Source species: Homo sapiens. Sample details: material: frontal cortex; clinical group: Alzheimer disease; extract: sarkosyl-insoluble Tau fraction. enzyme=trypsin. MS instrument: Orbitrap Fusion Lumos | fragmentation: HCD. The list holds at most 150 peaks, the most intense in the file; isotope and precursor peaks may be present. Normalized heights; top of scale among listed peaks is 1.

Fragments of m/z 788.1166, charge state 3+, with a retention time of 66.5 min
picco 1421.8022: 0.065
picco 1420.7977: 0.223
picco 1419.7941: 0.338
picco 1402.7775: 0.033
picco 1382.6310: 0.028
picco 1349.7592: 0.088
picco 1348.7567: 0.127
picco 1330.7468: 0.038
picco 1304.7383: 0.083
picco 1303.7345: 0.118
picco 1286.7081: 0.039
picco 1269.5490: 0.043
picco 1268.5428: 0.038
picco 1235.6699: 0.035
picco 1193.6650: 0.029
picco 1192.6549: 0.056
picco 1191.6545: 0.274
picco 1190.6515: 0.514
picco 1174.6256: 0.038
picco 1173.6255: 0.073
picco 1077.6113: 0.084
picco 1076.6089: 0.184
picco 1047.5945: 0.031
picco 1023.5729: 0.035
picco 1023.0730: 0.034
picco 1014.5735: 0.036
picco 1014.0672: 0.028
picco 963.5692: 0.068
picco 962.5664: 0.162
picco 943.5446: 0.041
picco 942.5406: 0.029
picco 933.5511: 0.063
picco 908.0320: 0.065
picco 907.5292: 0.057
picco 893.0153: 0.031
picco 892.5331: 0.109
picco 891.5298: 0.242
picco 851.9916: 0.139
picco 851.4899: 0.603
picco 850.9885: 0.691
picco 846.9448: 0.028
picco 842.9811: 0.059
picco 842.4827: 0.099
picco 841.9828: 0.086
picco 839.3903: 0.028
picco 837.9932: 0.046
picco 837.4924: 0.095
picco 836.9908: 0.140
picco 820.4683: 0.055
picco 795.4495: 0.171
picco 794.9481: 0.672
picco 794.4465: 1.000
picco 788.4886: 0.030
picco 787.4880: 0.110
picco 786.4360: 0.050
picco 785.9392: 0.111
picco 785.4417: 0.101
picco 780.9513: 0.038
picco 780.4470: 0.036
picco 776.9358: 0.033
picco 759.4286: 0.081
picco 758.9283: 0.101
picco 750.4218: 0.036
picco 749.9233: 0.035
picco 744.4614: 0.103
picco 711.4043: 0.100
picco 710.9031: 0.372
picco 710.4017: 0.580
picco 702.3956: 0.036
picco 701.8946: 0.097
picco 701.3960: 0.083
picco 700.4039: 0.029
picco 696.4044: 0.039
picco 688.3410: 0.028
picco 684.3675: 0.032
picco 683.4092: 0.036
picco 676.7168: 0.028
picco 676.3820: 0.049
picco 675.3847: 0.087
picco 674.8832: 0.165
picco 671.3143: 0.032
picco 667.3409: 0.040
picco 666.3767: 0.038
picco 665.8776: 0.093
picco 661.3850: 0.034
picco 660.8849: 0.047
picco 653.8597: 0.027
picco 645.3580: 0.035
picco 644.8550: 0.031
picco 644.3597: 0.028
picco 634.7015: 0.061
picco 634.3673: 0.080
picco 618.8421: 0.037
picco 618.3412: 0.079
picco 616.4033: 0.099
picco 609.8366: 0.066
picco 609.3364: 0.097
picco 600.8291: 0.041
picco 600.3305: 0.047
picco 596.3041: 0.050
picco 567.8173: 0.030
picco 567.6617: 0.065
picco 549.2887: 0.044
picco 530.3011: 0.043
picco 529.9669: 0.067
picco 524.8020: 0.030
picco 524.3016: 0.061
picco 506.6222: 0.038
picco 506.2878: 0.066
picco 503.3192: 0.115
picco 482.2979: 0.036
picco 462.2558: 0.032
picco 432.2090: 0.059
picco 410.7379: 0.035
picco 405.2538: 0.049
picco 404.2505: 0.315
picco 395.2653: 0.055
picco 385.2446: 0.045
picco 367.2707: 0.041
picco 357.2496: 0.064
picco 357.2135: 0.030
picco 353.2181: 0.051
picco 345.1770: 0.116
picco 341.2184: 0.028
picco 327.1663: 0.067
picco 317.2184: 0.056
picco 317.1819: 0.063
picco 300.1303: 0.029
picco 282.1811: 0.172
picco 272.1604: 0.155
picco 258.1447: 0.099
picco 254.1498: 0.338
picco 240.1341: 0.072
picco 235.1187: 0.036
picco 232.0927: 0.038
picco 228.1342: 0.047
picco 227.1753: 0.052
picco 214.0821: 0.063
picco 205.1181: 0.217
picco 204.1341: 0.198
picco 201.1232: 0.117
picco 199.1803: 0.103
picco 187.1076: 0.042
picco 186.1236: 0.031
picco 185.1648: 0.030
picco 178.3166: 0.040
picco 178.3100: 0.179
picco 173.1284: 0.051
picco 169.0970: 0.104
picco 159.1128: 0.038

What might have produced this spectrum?
GVLKAVDHINSTIAPALISSGLSV
Chance of being right: 99%

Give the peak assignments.
b16++ at 794.45, b17++ at 850.99, b16++ M+1 at 794.95, b17++ M+1 at 851.49, b14++ at 710.40, b14++ M+1 at 710.90, b14 at 1419.79, b14 M+1 at 1420.80, y2 at 205.12, IAP internal at 282.18, b16++ M+2 at 795.45, b13++ at 674.88, b17++ M+2 at 851.99, b13 at 1348.76, IS internal at 201.12, ISSG internal at 345.18, b16-NH3++ at 785.94, AP internal at 169.10, LI-CO internal at 199.18, b15++ at 758.93, b16-H2O++ at 785.44, b14++ M+2 at 711.40, b17-NH3++ at 842.48, SGL internal at 258.14, b14-NH3++ at 701.89, b12-H2O++ at 609.34, b13-H2O++ at 665.88, b13 M+1 at 1349.76, b13++ M+1 at 675.38, b17-H2O++ at 841.98, b14-H2O++ at 701.40, b15++ M+1 at 759.43, b12++ at 618.34, APA internal at 240.13, b12-H2O++ M+1 at 609.84, b18++ M+1 at 908.03, b14 M+2 at 1421.80, SSG-H2O internal at 214.08, b9 at 933.55, b10++ at 524.30, b17-NH3++ M+1 at 842.98, b18++ at 907.53, b8 at 820.47, PALI internal at 395.27, LI internal at 227.18, IS-CO internal at 173.13, IAPA internal at 353.22, b16-NH3++ M+1 at 786.44, IN internal at 228.13, ALIS internal at 385.24, y6 at 549.29, y2-H2O at 187.11, y10 at 943.54, SSG internal at 232.09, b13-H2O at 1330.75, b13-H2O++ M+1 at 666.38, b12++ M+1 at 618.84, b14-NH3++ M+1 at 702.40, b7 at 683.41, b21-H2O++ M+1 at 1014.57, PALIS internal at 482.30, b15-NH3++ at 750.42, b21++ M+1 at 1023.57, b12 at 1235.67, b8++ at 410.74, b15-H2O++ at 749.92, b21++ at 1023.07, b14-NH3 at 1402.78, y5 at 462.26, b10 at 1047.59, b10++ M+1 at 524.80, y4-H2O at 357.21, b11++ at 567.82, b19-NH3++ at 942.54, b21-H2O++ at 1014.07, y7-H2O at 644.36

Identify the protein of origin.
Gamma-enolase (ENO2, P09104), residues 61 to 84.

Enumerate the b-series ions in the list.
b7, b8, b9, b10, b11, b12, b13, b14, b15, b16, b17, b18 and b21.

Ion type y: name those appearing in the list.
y2, y5, y6 and y10.

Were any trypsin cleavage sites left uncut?
1: after K4.